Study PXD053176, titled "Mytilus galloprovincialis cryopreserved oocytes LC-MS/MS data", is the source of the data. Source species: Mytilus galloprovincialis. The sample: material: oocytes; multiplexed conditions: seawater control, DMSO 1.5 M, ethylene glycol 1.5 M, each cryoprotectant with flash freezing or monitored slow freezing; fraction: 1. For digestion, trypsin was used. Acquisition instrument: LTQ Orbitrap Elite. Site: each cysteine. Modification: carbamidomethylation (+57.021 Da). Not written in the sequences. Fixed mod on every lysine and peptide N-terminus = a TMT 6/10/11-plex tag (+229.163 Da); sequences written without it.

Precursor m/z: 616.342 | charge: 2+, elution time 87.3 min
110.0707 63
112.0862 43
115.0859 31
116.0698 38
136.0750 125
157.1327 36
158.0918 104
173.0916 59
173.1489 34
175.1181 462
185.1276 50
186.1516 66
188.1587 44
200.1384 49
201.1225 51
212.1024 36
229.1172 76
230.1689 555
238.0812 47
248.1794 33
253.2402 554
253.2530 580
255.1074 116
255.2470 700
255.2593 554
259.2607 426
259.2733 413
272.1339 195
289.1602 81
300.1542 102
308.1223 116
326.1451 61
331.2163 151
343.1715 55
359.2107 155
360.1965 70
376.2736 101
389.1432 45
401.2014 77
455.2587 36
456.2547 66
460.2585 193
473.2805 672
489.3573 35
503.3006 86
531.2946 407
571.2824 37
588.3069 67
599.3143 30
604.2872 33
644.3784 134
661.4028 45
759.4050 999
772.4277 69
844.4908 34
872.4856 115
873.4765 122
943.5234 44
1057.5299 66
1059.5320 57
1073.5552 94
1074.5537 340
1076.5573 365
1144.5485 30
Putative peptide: ETAIDLANR
Probability correct: 99%
Modified residues: only the fixed ones | Bonds covered: 8 of 8 | Protein: Retinol dehydrogenase 12 (MGAL_10B002175, A0A8B6HF02) | Residues: 63-71 | Protein's organism: Mytilus galloprovincialis | Observed mass: 1230.669 Da | Stretches of unproven order: none
Explained peaks: b5 at 759.4050 | y4 at 473.2805 | tag ion at 230.1689 | y1 at 175.1181 | b3 at 531.2946 | y2-NH3 at 272.1339 | b2 at 460.2585 | b1 at 359.2107 | a1 at 331.2163 | b4 at 644.3784 | y8 at 873.4765 | b6 at 872.4856 | y1-NH3 at 158.0918 | internal AID at 300.1542 | a3 at 503.3006 | y2 at 289.1602 | internal TAID at 401.2014 | y3 at 360.1965 | y7 at 772.4277 | y5 at 588.3069 | y4-NH3 at 456.2547 | y3-NH3 at 343.1715 | b7 at 943.5234 | imm R-NH3 at 112.0862 | y5-NH3 at 571.2824 | a6 at 844.4908